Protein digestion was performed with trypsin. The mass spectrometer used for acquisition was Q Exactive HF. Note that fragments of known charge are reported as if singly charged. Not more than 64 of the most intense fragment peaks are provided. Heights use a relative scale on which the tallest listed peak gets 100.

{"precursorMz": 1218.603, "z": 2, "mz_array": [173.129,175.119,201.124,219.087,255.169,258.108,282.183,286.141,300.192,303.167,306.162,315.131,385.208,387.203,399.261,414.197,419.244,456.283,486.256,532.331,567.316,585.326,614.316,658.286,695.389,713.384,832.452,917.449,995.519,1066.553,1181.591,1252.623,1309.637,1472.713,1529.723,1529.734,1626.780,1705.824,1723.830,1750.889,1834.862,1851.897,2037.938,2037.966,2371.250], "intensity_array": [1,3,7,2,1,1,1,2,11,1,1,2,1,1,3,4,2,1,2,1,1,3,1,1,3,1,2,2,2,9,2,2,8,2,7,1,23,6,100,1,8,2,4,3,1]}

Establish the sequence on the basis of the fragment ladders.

Precursor record: m/z 1218.603 | charge 2+ | neutral mass 2435.191 Da.

y ions: C-terminus first, starting mass water plus a proton (19.018):
y1 175.119: +156.101 = R
y2 306.162: +131.043 = M
y3 419.244: +113.082 = L/I
y4 532.331: +113.087 = L/I
y5 695.389: +163.058 = Y
y6 832.452: +137.063 = H
y7 995.519: +163.067 = Y
y8 1066.553: +71.034 = A
y9 1181.591: +115.038 = D
y10 1252.623: +71.032 = A
y11 1309.637: +57.014 = G
y12 1472.713: +163.076 = Y
y13 1529.723: +57.010 = G
y14 1626.780: +97.057 = P
y15 1723.830: +97.050 = P
y16 1851.897: +128.067 = Q
The gap from the last y ion to the whole peptide (MH+) is 584.30, which corresponds to unidentified residues

b series, N-terminal end first, starting from the mass of a proton (1.007):
b2 201.124: +200.117 = a gap, perhaps L/I + S, or T + V
b3 300.192: +99.068 = V
b4 399.261: +99.069 = V
b5 456.283: +57.022 = G
b6 585.326: +129.043 = E
b7 713.384: +128.058 = Q

These steps get as far as [gap 200.117]VVGEQPPGYGADAYHYLLMR, leaving the gaps open. L = Leu or Ile.

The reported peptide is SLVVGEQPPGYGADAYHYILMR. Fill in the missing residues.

SL accounts for the 200.117 gap (calc. 200.116).
Total: 2435.194 Da calculated, 2435.191 Da from the precursor.

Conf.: 99%
Fragment annotation: a2 173.13, y1 175.12, b2 201.12, int EQ 258.11, b3-H2O 282.18, int VGE 286.14, b3 300.19, y2 306.16, int GEQ 315.13, int VVGE 385.21, b4 399.26, int VGEQ 414.20, y3 419.24, b5 456.28, y4 532.33, b6-H2O 567.32, b6 585.33, y5 695.39, b7 713.38, y6 832.45, y16-H2O++ 917.45, y7 995.52, y8 1066.55, y9 1181.59, y10 1252.62, y11 1309.64, y12 1472.71, y13 1529.72, y14 1626.78, y15-H2O 1705.82, y15 1723.83, y16-NH3 1834.86, y16 1851.90, y18 2037.94